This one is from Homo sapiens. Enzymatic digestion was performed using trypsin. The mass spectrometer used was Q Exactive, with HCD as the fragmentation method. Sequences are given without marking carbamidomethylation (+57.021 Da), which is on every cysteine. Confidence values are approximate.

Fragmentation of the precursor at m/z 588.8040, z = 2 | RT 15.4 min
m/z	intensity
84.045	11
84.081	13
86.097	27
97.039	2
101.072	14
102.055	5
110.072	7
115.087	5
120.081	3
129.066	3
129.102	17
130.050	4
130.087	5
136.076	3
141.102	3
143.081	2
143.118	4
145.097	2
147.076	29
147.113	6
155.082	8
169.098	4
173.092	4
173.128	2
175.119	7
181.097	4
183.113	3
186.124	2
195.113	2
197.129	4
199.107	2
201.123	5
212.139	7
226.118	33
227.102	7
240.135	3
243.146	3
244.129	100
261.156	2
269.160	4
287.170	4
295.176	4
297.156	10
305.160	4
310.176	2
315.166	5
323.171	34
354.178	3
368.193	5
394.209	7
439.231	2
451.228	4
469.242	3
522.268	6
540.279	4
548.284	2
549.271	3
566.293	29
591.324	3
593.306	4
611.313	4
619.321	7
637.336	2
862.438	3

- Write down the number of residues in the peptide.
  Length: 13 residues.

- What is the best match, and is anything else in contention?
  ATAAPAGAPPQPQ (near certain)

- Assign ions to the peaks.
  244.129	b3+
323.171	PPQ internal
226.118	b3-H2O+
566.293	y5+
147.076	y1+
101.072	Imm-Q
84.045	Imm-Q-NH3
297.156	b4-H2O+
155.082	b2-H2O+
227.102	y2-NH3+
394.209	b5-H2O+
522.268	b7-H2O+
315.166	b4+
115.087	AA-CO internal
169.098	AP internal
130.050	y1-NH3+
593.306	b8-H2O+
173.092	b2+
540.279	b7+
451.228	y4-H2O+
611.313	b8+
287.170	a4+
141.102	AP-CO internal
469.242	y4+
354.178	y3-H2O+
862.438	y9+
240.135	AAP internal
549.271	y5-NH3+
129.066	y1-H2O+
637.336	y6+
195.113	PP internal
145.097	a2+
143.081	AA internal

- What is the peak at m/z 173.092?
  m/z 173.092: b2+, the first 2 residues (AT), charge 1+.

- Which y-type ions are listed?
  y1, y4, y5, y6 and y9.

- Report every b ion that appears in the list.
  b2, b3, b4, b7 and b8.